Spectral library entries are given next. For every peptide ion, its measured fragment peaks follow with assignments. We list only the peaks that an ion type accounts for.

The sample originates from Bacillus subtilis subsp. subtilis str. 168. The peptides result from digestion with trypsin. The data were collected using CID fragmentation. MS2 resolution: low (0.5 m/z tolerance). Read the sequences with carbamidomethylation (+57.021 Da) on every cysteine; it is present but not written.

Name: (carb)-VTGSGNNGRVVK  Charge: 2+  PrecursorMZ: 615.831
246.18 3 y2
283.12 5 b3-H2O
494.48 31 y10(2+)
544.93 100 y11(2+)
558.28 10 y5
606.73 31 parent-H2O(2+)
672.57 6 y6
843.55 13 y8
844.47 5 y8+i
886.50 3 b9
887.52 2 b9+i
930.59 8 y9
985.50 14 b10
986.58 5 b10+i
987.62 10 y10
988.64 6 y10+i
1084.54 25 b11
1085.50 13 b11+i
1088.64 6 y11
Confidence: fairly high, 90%